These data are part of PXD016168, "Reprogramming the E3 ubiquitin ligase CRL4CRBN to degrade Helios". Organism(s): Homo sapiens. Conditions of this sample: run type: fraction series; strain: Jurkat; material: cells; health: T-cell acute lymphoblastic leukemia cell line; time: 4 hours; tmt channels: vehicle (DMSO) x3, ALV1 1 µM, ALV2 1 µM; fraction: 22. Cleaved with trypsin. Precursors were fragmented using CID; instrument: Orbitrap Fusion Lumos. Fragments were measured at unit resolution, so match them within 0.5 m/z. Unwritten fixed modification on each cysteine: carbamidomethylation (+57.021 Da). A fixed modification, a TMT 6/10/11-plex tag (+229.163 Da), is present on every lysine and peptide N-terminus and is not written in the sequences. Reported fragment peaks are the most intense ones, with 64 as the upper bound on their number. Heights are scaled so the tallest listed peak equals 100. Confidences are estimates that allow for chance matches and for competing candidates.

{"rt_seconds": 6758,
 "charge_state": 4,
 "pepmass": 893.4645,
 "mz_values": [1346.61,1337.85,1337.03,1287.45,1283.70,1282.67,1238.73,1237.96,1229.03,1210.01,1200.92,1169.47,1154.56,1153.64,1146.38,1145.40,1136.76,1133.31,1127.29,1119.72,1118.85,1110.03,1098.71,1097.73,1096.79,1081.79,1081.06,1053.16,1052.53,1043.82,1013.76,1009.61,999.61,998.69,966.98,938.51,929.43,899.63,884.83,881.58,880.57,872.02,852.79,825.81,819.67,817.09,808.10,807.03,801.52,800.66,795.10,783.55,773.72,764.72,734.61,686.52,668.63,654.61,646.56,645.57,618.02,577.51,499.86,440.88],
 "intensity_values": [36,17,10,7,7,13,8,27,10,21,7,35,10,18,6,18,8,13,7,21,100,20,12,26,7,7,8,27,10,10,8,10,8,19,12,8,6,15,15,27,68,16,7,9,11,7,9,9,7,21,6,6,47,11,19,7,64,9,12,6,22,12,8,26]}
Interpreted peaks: y8^2 at 440.88 | b8^2 at 499.86 | y11^2 at 577.51 | b10^2 at 618.02 | b11^2 at 668.63 | b4 at 686.52 | y14^2 at 734.61 | b13^2 at 773.72 | y7 at 783.55 | b6 at 800.66 | b6+i at 801.52 | b14^2 at 817.09 | y8 at 880.57 | b7 at 899.63 | b8 at 998.69 | b8+i at 999.61 | y9 at 1009.61 | y20^2 at 1013.76 | b19-H2O^2 at 1043.82 | b19^2 at 1052.53 | y10 at 1096.79 | b9 at 1097.73 | b9+i at 1098.71 | y22^2 at 1118.85 | b32^3 at 1133.31 | b21^2 at 1145.40 | y11 at 1153.64 | y11+i at 1154.56 | y23^2 at 1169.47 | b22-H2O^2 at 1200.92 | b22^2 at 1210.01 | y24^2 or b23^2 at 1237.96 | y12 at 1282.67 | y12+i at 1283.70 | y25^2 at 1287.45 | b25^2 at 1346.61
Call: TEIIGGVVVHTPISQNGGDGQEGSEPGSHTILR 0.99
Mods: only the fixed ones
Formula: C149[13C]4H249N44[15N]O53
Theoretical neutral mass: 3569.8277 Da
Cleavages seen: 17 of 32
Protein: Pleckstrin homology domain-containing family A member 2 (PLEKHA2, Q9HB19)
Position in protein: 148-180
Neutral mass: 3569.829 Da
Residues the ladder does not order: T1-I4, P12-I13, Q15-D19, G20-Q21, G27-L32